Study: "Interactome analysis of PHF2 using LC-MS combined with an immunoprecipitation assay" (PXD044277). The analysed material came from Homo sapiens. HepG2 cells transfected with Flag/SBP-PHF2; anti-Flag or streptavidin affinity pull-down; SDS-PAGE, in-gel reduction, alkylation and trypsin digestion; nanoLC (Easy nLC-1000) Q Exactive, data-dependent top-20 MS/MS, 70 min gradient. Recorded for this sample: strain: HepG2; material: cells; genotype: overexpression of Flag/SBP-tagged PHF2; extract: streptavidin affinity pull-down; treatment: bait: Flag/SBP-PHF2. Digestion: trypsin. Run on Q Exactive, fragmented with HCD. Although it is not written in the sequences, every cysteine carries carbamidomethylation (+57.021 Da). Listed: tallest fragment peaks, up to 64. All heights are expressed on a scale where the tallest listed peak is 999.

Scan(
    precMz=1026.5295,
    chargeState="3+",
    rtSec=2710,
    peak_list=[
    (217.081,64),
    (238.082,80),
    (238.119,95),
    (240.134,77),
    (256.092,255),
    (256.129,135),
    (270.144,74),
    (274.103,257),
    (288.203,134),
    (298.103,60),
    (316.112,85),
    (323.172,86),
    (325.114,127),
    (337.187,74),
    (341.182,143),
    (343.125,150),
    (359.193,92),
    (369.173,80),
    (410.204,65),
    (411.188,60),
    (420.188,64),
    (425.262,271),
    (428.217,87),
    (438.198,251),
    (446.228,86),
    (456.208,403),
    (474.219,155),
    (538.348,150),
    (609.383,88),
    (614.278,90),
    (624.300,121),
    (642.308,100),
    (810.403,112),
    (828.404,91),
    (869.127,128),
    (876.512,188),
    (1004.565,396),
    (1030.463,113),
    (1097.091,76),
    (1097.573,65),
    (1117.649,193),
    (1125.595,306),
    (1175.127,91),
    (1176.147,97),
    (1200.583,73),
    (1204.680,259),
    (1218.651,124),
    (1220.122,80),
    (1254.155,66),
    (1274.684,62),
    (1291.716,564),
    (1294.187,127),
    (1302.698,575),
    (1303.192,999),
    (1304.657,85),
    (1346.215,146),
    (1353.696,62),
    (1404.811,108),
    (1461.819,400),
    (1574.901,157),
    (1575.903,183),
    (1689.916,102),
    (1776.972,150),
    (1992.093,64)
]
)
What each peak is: 217.081 is internal DT | 238.119 is internal SPA-H2O | 256.092 is b3-H2O | 256.129 is internal SPA | 274.103 is b3 | 288.203 is y2 | 369.173 is b4-H2O | 425.262 is y3 | 446.228 is a5 | 456.208 is b5-H2O | 474.219 is b5 | 538.348 is y4 | 609.383 is y5 | 624.300 is b7-H2O | 642.308 is b7 | 810.403 is b9-H2O | 828.404 is b9 | 876.512 is y8 | 1004.565 is y9 | 1097.091 is y21++ | 1117.649 is y10 | 1125.595 is y22++ | 1175.127 is y23++ | 1204.680 is y11 | 1218.651 is y24++ | 1254.155 is y25++ | 1274.684 is y12-NH3 | 1291.716 is y12 | 1294.187 is y26-NH3++ | 1302.698 is y26++ | 1303.192 is y26++ iso1 | 1346.215 is y27++ | 1404.811 is y13 | 1461.819 is y14 | 1574.901 is y15 | 1575.903 is y15 iso1 | 1689.916 is y16 | 1776.972 is y17
Proposed sequence: EGSLSPASVGSDTLSDLGISSLQD(-18.01)GLALHIR (confidence 0.85) or something else (confidence 0.15)
PTMs: dehydration on D24 | Calculated monoisotopic mass: 3076.5677 Da | Precursor mass error: -0.3 ppm | Explained intensity: 76% | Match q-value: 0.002 | Measured neutral mass: 3076.567 Da | Residues whose order the peaks leave open: E1-S3, S11-L14, D24-L26, I30-R31